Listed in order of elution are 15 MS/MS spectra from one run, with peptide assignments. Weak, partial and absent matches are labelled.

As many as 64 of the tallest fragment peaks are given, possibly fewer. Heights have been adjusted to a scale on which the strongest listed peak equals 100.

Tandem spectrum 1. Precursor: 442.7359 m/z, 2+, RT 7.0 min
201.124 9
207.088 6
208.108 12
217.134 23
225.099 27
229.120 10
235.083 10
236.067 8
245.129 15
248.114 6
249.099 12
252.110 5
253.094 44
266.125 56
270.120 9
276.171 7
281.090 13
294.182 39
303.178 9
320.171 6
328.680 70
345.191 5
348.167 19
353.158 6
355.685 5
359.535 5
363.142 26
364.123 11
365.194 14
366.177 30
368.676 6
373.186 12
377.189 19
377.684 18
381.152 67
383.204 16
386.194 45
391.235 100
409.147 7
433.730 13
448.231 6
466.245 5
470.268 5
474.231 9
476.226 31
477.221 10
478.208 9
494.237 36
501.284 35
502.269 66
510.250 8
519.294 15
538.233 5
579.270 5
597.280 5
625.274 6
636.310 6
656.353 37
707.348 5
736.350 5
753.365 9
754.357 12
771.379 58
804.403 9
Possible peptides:
  LN(deam)HQPFK (prob. 99%)
Matched intensity: 75%
Identified fragments: y2 = 294.182; y3 = 391.235; y4 = 519.294; y5 = 656.353; y5^2+ = 328.680; y6 = 771.379; y6^2+ = 386.194; b2 = 229.120; b3 = 366.177; b4 = 494.237; y2-H2O = 276.171; y4-H2O = 501.284; y4-NH3 = 502.269; y6-NH3 = 754.357; y6-NH3^2+ = 377.684; b3-H2O = 348.167; b4-H2O = 476.226; a2 = 201.124; a4 = 466.245; p-H2O^2+ = 433.730; internal PF-CO = 217.134; internal N(deam)H-CO = 225.099; internal PF = 245.129; internal N(deam)H = 253.094; internal HQ = 266.125; internal QPF = 373.186; internal N(deam)HQ = 381.152; internal N(deam)HQP = 478.208; internal HQPF = 510.250

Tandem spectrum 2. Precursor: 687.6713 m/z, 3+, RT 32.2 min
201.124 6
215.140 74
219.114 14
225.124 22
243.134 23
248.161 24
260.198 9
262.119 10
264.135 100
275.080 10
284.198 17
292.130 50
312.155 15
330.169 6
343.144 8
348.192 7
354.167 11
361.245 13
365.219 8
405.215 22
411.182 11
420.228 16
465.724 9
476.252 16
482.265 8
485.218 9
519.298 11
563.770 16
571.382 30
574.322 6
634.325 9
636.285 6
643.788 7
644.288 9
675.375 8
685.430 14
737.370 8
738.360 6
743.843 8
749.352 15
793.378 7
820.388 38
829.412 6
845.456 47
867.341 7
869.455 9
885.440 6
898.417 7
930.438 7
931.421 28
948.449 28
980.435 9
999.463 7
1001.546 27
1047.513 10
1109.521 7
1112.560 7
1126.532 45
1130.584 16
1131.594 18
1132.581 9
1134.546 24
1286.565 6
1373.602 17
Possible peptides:
  (cam)-AYLAVISC(cam)PC(cam)GHTANEIK (prob. 65%)
Identified fragments: y2 = 260.198; y5 = 574.322; y6 = 675.375; y8 = 869.455; y10 = 1126.532; y10^2+ = 563.770; y11 = 1286.565; y11^2+ = 643.788; y12 = 1373.602; y13^2+ = 743.843; y14^2+ = 793.378; y16^2+ = 885.440; b2 = 292.130; b3 = 405.215; b4 = 476.252; y10-NH3 = 1109.521; y15-NH3^2+ = 820.388; a2 = 264.135; internal LAV = 284.198; internal YLA = 348.192; y11^2+ 13C = 644.288

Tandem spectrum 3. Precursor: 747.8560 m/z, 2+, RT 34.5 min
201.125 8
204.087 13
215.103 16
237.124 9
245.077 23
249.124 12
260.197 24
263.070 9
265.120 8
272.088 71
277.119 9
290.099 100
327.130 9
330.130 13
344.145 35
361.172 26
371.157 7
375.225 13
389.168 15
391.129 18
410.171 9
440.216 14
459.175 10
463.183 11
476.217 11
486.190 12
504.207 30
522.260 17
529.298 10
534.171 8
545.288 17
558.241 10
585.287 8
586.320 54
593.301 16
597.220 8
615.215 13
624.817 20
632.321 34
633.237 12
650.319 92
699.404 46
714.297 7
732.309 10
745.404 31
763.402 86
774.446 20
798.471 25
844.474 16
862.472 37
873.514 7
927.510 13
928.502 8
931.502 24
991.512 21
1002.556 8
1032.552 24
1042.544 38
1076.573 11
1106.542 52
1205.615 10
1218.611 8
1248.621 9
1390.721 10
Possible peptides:
  SSDVDEVLGAM(ox)DIK (prob. 99%)
Matched intensity: 67%; Organism: Galleria mellonella
Identified fragments: y2 = 260.197; y3 = 375.225; y4 = 522.260; y5 = 593.301; y6 = 650.319; y7 = 763.402; y8 = 862.472; y9 = 991.512; y10 = 1106.542; y11 = 1205.615; b3 = 290.099; b4 = 389.168; b6 = 633.237; b7 = 732.309; y5-CH4SO = 529.298; y6-CH4SO = 586.320; y7-CH4SO = 699.404; y8-CH4SO = 798.471; y9-CH4SO = 927.510; y10-CH4SO = 1042.544; b3-H2O = 272.088; b4-H2O = 371.157; b7-H2O = 714.297; a4 = 361.172; internal DV = 215.103; internal DE = 245.077; internal M(ox)D = 263.070; internal DVD = 330.130; internal VDE = 344.145; internal GAM(ox)D = 391.129; internal DVDE = 459.175

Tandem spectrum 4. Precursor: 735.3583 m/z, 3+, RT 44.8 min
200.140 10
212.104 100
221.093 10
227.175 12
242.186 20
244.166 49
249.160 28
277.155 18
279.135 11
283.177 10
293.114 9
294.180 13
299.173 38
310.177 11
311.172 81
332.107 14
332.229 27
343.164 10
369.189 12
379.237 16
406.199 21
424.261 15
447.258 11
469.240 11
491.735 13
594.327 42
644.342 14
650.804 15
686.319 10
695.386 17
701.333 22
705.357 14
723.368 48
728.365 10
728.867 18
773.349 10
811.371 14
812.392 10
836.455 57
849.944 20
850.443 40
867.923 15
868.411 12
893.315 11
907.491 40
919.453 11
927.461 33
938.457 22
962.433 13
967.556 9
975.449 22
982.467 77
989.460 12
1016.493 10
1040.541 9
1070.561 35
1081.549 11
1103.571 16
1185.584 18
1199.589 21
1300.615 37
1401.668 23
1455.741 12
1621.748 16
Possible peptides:
  SAPNVIGYTN(deam)DYALEFDGKK selected as M+1 (prob. 90%)
Matched intensity: 39%
Identified fragments: y3 = 332.229; y4 = 447.258; y5 = 594.327; y6 = 723.368; y7 = 836.455; y8 = 907.491; y9 = 1070.561; y10 = 1185.584; y11 = 1300.615; y11^2+ = 650.804; y12 = 1401.668; y12^2+ = 701.333; y14 = 1621.748; y14^2+ = 811.371; y15^2+ = 867.923; b5 = 469.240; y6-H2O = 705.357; internal PNV = 311.172; internal PNVI = 424.261; internal PNVIGY = 644.342

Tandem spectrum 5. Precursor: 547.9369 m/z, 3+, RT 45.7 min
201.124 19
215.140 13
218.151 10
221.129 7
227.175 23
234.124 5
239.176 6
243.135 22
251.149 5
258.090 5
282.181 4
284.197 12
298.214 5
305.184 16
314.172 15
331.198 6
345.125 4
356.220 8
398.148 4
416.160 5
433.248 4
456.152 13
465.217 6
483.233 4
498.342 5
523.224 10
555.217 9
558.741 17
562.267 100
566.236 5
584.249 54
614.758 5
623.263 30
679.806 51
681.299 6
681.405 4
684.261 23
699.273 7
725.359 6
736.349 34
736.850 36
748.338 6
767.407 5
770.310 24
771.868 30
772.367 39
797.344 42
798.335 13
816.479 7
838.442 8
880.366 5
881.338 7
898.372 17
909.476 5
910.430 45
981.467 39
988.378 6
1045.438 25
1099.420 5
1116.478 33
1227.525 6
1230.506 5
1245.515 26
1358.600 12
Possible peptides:
  VAILEAFQADPC(cam)SAK with a sodium ion in place of a proton (+21.982 Da); the site is not settled (prob. 90%)
Organism: Galleria mellonella
Identified fragments: y2 = 218.151; y3 = 305.184; y4 = 465.217; y5 = 562.267; y6 = 699.273; y7 = 770.310; y8 = 898.372; y9 = 1045.438; y9^2+ = 523.224; y10 = 1116.478; y10^2+ = 558.741; y11 = 1245.515; y11^2+ = 623.263; y12 = 1358.600; y12^2+ = 679.806; y13^2+ = 736.349; y14^2+ = 771.868; b3 = 284.197; y2-NH3 = 201.124; y8-H2O = 880.366; y8-NH3 = 881.338; y11-NH3^2+ = 614.758; internal LE-CO = 215.140; internal IL = 227.175; internal LE = 243.135; internal PC(cam) = 258.090; internal AIL = 298.214; internal LEA = 314.172; internal PC(cam)S = 345.125; internal ILE = 356.220; internal PC(cam)SA = 416.160; y13^2+ 13C = 736.850; y14^2+ 13C = 772.367

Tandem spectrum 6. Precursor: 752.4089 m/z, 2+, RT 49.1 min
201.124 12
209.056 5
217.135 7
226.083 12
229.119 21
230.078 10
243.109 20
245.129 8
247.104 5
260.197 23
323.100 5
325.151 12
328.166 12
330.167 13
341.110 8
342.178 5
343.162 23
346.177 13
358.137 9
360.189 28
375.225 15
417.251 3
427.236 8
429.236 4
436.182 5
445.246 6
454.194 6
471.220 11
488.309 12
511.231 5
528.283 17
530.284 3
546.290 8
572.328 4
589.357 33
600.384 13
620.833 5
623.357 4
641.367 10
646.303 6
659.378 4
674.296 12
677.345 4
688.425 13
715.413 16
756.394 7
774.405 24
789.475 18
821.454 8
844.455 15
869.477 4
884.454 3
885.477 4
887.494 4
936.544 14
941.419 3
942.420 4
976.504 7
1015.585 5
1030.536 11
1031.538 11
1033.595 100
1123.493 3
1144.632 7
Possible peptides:
  LN(deam)NQPFTVTIDIK (prob. 98%)
Matched intensity: 60%; Organism: Galleria mellonella
Identified fragments: y2 = 260.197; y3 = 375.225; y4 = 488.309; y5 = 589.357; y6 = 688.425; y7 = 789.475; y8 = 936.544; y9 = 1033.595; b2 = 229.119; b3 = 343.162; b4 = 471.220; y5-NH3 = 572.328; y9-H2O = 1015.585; y10-NH3 = 1144.632; b3-H2O = 325.151; b4-NH3 = 454.194; a2 = 201.124; internal PF-CO = 217.135; internal N(deam)N = 230.078; internal NQ = 243.109; internal PF = 245.129; internal PFT-H2O = 328.166; internal TID = 330.167; internal PFT = 346.177; internal N(deam)NQ = 358.137; internal VTID = 429.236; internal PFTV = 445.246; internal PFTVT = 546.290; internal PFTVTI = 659.378

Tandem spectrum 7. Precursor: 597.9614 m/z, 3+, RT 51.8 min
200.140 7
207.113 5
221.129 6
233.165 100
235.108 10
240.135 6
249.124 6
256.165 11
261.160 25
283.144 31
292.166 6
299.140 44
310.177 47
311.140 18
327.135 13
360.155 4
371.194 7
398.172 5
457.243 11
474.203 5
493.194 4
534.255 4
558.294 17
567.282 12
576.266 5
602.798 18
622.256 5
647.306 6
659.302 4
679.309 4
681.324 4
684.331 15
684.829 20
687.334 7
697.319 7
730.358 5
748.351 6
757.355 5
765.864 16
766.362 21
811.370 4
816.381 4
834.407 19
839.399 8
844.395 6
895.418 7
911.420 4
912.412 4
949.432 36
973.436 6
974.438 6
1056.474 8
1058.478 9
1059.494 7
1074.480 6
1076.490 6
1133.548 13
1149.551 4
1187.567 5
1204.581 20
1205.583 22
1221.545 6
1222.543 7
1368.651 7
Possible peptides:
  LFYYAK(cam)DFETFYK (prob. 75%)
Identified fragments: y2 = 310.177; y3 = 457.243; y4 = 558.294; y5 = 687.334; y6 = 834.407; y7 = 949.432; y9 = 1205.583; y10 = 1368.651; y10^2+ = 684.829; y11^2+ = 766.362; b2 = 261.160; y2-H2O = 292.166; y9-H2O = 1187.567; y11-H2O^2+ = 757.355; a2 = 233.165; internal YA-CO = 207.113; internal TF-CO = 221.129; internal YA = 235.108; internal TF = 249.124; internal FY-CO = 283.144; internal YY-CO = 299.140; internal FY = 311.140; internal YY = 327.135; internal YYA = 398.172; internal FYY = 474.203; internal DFET = 493.194

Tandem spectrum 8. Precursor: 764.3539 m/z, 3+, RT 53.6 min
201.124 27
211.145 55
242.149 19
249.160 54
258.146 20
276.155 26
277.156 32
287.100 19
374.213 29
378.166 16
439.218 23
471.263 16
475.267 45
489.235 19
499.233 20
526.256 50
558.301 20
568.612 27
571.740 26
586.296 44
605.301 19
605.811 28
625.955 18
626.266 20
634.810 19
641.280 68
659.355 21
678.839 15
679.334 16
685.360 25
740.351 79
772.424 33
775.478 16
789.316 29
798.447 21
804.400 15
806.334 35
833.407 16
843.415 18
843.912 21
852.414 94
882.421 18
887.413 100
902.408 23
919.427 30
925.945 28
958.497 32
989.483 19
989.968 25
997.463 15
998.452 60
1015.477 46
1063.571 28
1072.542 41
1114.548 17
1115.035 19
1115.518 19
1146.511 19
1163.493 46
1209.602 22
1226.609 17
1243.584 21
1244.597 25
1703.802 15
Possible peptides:
  YLANDDNIEDIQFVDSYEK (prob. 99%)
Matched intensity: 41%; Organism: Galleria mellonella
Identified fragments: y2 = 276.155; y3 = 439.218; y4 = 526.256; y5 = 641.280; y6 = 740.351; y7 = 887.413; y8 = 1015.477; y10 = 1243.584; b2 = 277.156; b7 = 806.334; b8 = 919.427; b10 = 1163.493; y2-H2O = 258.146; y8-H2O = 997.463; y8-NH3 = 998.452; y8-H2O^2+ = 499.233; b7-NH3 = 789.316; a2 = 249.160; y10 13C = 1244.597

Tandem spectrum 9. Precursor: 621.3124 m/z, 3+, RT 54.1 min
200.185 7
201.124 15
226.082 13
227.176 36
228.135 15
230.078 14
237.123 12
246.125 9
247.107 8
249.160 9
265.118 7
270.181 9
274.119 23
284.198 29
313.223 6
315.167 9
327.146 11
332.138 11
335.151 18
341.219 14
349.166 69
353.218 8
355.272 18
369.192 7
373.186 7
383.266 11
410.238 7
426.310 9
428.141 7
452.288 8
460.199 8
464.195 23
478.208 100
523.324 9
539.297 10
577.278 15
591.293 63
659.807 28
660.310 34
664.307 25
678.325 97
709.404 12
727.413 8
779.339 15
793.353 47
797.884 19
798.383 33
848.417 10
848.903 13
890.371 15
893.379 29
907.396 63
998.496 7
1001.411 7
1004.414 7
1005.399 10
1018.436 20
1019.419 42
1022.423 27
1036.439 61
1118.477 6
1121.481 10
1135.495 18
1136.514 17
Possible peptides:
  LLGVASWVENDSIE(me)C(cam)R (prob. 60%)
  LLGVASWVENDSIEC(cam)R(me) (prob. 30%)
The peaks do not settle the modification site.
Identified fragments (best match): y2 = 335.151; y3 = 478.208; y4 = 591.293; y5 = 678.325; y6 = 793.353; y7 = 907.396; y8 = 1036.439; b2 = 227.176; b3 = 284.198; b4 = 383.266; b7 = 727.413; y3-H2O = 460.199; y5-H2O = 660.310; y7-NH3 = 890.371; y8-H2O = 1018.436; y8-NH3 = 1019.419; y9-NH3 = 1118.477; b6-H2O = 523.324; b7-H2O = 709.404; a4 = 355.272; internal SI = 201.124; internal GVA = 228.135; internal ND = 230.078; internal SW-CO = 246.125; internal LGV = 270.181; internal SW = 274.119; internal GVAS = 315.167; internal LGVA = 341.219; internal SWV = 373.186

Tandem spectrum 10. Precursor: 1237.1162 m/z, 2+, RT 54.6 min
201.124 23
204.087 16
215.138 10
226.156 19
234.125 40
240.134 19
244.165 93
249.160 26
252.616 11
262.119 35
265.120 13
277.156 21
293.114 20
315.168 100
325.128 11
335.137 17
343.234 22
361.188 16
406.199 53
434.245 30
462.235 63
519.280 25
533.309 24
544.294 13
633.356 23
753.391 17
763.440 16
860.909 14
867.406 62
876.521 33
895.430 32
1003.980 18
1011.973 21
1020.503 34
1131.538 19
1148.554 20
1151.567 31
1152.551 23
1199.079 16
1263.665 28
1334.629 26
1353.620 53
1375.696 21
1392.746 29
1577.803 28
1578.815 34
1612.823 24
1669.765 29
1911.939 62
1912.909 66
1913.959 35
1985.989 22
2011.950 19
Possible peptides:
  SINFVGNYWQSNADLYEKVPK selected as M+1 (prob. 98%)
Matched intensity: 43%; Organism: Galleria mellonella
Identified fragments: y2 = 244.165; y3 = 343.234; y6 = 763.440; y7 = 876.521; y11 = 1263.665; y13 = 1577.803; y16 = 1911.939; b2 = 201.124; b3 = 315.168; b4 = 462.235; b8 = 895.430; y2-H2O = 226.156; a4 = 434.245; internal GNY = 335.137; internal NFV = 361.188; internal LYE = 406.199; y13 13C = 1578.815

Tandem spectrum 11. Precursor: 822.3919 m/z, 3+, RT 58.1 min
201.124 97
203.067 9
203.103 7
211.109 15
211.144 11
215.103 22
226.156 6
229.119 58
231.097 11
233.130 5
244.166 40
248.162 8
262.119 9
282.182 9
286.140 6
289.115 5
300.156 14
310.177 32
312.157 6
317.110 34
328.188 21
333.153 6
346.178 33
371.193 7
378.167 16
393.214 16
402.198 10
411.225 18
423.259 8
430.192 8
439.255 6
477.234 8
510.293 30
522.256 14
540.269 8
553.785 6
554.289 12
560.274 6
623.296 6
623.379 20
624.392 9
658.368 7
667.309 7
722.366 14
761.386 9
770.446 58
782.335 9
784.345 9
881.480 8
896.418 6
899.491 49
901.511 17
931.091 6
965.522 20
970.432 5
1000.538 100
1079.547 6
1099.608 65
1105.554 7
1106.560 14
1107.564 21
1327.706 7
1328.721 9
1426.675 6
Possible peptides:
  VDLAAFNFC(cam)GC(cam)GWPQHM(ox)LVPK selected as M+2 (prob. 55%)
Identified fragments: y2 = 244.166; y8 = 965.522; b2 = 215.103; b3 = 328.188; y2-H2O = 226.156; b3-H2O = 310.177

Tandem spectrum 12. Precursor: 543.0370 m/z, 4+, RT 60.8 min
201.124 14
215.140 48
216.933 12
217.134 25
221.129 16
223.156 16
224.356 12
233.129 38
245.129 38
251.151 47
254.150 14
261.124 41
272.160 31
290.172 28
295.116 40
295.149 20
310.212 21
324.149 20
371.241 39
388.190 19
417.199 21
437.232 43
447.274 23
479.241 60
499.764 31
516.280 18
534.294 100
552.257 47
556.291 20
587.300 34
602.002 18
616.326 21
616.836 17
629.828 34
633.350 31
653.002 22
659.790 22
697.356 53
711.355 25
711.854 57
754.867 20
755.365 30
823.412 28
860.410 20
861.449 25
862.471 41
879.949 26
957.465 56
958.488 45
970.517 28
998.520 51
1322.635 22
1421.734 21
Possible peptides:
  TIPVLHWIDHPYYPFE(me)K (prob. 90%)
Matched intensity: 42%; Organism: Galleria mellonella
Identified fragments: y2 = 290.172; y3 = 437.232; y4 = 534.294; y5 = 697.356; y6 = 860.410; y7 = 957.465; y7^2+ = 479.241; y10 = 1322.635; y11^2+ = 754.867; y13^2+ = 879.949; b2 = 215.140; y2-H2O = 272.160; y4-H2O = 516.280; internal IPV = 310.212; internal PFE(me) = 388.190; internal PVLH = 447.274; internal HWID = 552.257; internal PVLHW = 633.350; y11^2+ 13C = 755.365

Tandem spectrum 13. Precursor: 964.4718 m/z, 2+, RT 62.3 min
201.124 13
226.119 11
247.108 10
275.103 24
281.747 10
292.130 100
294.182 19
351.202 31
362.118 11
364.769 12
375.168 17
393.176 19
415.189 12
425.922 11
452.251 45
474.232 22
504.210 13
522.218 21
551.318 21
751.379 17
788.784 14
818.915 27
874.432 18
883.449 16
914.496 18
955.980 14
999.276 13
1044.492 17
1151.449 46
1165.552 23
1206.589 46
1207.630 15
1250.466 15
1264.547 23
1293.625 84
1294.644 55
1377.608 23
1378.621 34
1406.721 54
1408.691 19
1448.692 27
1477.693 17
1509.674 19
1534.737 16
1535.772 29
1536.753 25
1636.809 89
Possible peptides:
  YQTELSYEDLIVTGFK and a sodium ion in place of a proton (+21.982 Da), position not fixed by the fragments (prob. 90%)
Organism: Galleria mellonella
Identified fragments: y2 = 294.182; y3 = 351.202; y4 = 452.251; y5 = 551.318; y8 = 914.496; y10 = 1206.589; y11 = 1293.625; y12 = 1406.721; y13 = 1535.772; y14 = 1636.809; y14^2+ = 818.915; b2 = 292.130; b3 = 393.176; b4 = 522.218; b9 = 1151.449; b10 = 1264.547; b11 = 1377.608; y15-NH3^2+ = 874.432; b2-NH3 = 275.103; b3-H2O = 375.168; b4-H2O = 504.210; internal LS = 201.124; b11 13C = 1378.621

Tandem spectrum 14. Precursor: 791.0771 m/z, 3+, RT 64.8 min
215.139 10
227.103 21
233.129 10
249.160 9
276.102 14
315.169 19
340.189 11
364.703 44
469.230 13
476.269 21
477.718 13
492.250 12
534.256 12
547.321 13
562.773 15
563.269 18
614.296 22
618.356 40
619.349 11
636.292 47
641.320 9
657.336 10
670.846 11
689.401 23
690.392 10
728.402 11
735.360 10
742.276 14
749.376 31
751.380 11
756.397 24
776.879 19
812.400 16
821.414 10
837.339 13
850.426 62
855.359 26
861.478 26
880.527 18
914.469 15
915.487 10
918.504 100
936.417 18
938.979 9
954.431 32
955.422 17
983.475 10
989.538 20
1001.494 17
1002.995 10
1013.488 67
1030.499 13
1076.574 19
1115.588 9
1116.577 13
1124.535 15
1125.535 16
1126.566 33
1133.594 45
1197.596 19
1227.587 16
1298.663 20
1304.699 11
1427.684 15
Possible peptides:
  M(ox)QSYDTIVIGLGSAGATAASTLAR selected as M+1 (prob. 99%)
Matched intensity: 37%; Organism: Galleria mellonella
Identified fragments: y5 = 547.321; y6 = 618.356; y7 = 689.401; y9 = 861.478; y10 = 918.504; y11 = 989.538; y12 = 1076.574; y13 = 1133.594; b2 = 276.102; b6 = 742.276; b7 = 855.359; b8 = 954.431; b10 = 1124.535; y13-H2O = 1115.588; y13-NH3 = 1116.577; b7-H2O = 837.339; b8-H2O = 936.417; internal GLGS = 315.169; b10 13C = 1125.535

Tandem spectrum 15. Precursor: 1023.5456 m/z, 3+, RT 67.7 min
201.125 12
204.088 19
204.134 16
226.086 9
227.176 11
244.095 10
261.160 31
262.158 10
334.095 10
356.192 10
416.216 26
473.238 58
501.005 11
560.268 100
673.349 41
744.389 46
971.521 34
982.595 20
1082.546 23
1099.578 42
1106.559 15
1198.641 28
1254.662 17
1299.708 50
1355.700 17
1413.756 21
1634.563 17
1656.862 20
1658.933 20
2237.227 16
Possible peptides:
  LLGQVSVTAIGNC(cam)VNELTVQNLAISGPN(deam)GK selected as M+1 (prob. 70%)
  LLGQVSVTAIGNC(cam)VN(deam)ELTVQNLAISGPN(deam)GK (prob. 15%)
Either deamidation, or the instrument picked a heavier isotope.
Organism: Galleria mellonella
Identified fragments (best match): y2 = 204.134; y4 = 416.216; y5 = 473.238; y6 = 560.268; y7 = 673.349; y8 = 744.389; y10 = 971.521; y11 = 1099.578; y12 = 1198.641; y13 = 1299.708; b2 = 227.176; b10 = 982.595; y11-NH3 = 1082.546; internal VT = 201.125; internal NE = 244.095; internal QNL = 356.192

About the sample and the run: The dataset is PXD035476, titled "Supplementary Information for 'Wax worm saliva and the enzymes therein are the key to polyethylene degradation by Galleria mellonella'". Sample species: Galleria mellonella. The study asks whether wax worm (Galleria mellonella larva) saliva and its enzymes oxidize and depolymerize polyethylene. Saliva proteins were profiled by shotgun proteomics, and fractions from size exclusion and ion exchange chromatography were analysed to narrow down candidate oxidases. Saliva diluted in Tris-Cl/NaCl/DTT/glycerol buffer; tryptic peptides separated on Easy-nLC 1000 with PepMap C18 (15 cm), 60 min gradient; Q Exactive HF, data-dependent top-15 HCD, positive mode; Sequest/Proteome Discoverer search. Sample details: material: saliva; time: larva; medium: beeswax. Cleavage enzyme: trypsin. Recorded on Q Exactive HF.